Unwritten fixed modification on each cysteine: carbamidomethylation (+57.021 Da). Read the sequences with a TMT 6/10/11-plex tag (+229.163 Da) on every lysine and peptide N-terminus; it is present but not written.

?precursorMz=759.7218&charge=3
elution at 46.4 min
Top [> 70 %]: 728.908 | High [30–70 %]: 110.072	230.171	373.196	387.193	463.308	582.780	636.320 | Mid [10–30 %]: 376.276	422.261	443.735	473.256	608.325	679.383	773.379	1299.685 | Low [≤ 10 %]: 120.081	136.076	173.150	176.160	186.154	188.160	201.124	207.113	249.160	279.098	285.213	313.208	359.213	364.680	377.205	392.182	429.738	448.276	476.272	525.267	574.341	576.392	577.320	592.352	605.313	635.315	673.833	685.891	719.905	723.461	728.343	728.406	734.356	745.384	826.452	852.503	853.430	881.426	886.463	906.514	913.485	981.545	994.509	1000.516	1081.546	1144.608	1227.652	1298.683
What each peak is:
- Imm-H, 110.07
- Imm-F, 120.08
- Imm-Y, 136.08
- internal IS, 201.12
- whole tag, 230.17
- internal YD, 279.10
- b1+, 359.21
- y1+, 376.28
- b4++, 387.19
- internal IYD, 392.18
- b5++, 443.74
- y2+, 463.31
- b2+, 473.26
- b6++, 525.27
- y3-H2O+, 574.34
- b7++, 582.78
- y3+, 592.35
- a3+, 608.33
- b3+, 636.32
- b9-H2O++, 673.83
- y4+, 679.38
- a4+, 745.38
- b4+, 773.38
- y5+, 826.45
- b5+, 886.46
- y6+, 913.49
- y7+, 1000.52
Peptide call: ENYHIYDISSFSESK - 99%
Modifications: only the fixed ones | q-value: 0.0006 | Source protein: 1-phosphatidylinositol 4,5-bisphosphate phosphodiesterase delta-4 (Plcd4, Q8K3R3) | Protein positions: 558-572 | Measured neutral mass: 2276.144 Da | Order not fixed by the main ion series: none

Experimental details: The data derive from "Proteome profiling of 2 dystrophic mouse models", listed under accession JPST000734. The sample was prepared from Mus musculus. Sample conditions: strain: C57BL/6 background; material: tibialis anterior muscle; health: mixed: healthy and Duchenne muscular dystrophy models; time: 16 weeks of age; multiplexed genotypes: wild type, mdx, mdx52 (3 mice each); fraction: IEF fraction 53. Digest: trypsin. The fragmentation method was HCD, and the measurements were made on Q Exactive.